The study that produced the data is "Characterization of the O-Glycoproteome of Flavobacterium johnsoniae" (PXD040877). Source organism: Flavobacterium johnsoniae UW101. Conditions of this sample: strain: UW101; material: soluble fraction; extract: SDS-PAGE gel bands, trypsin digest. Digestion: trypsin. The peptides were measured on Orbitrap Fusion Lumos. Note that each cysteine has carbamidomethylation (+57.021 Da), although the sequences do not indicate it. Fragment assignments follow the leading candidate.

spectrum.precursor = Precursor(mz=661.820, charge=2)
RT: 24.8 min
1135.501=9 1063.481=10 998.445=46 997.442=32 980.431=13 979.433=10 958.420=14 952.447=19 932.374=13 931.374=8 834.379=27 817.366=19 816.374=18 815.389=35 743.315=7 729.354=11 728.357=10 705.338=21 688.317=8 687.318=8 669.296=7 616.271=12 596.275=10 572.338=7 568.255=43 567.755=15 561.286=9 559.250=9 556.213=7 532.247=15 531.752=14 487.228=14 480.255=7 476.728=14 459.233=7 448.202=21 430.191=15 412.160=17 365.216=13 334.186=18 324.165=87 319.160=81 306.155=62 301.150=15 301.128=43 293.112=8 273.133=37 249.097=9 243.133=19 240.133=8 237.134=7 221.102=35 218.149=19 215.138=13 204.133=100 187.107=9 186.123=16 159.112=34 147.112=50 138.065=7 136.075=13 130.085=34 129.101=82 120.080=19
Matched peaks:
* 120.080 = imm F
* 129.101 = y1-H2O
* 130.085 = y1-NH3
* 147.112 = y1
* 215.138 = a2
* 218.149 = y2
* 243.133 = b2
* 365.216 = y3
* 476.728 = y8++
* 531.752 = y9-H2O++
* 532.247 = y9-NH3++
* 596.275 = y10-H2O++
* 728.357 = y6
* 815.389 = y7
* 952.447 = y8
* 958.420 = b8
* 1063.481 = y9-NH3
Interpretation: IEQHSSFEFAK
Confidence in the match: 0.99
Molecular formula: C60H87N15O19 | Cleavages seen: 7 of 10 | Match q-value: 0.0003 | Protein: chitinase (Fjoh_4560, A5FB54) | Protein's organism: Flavobacterium johnsoniae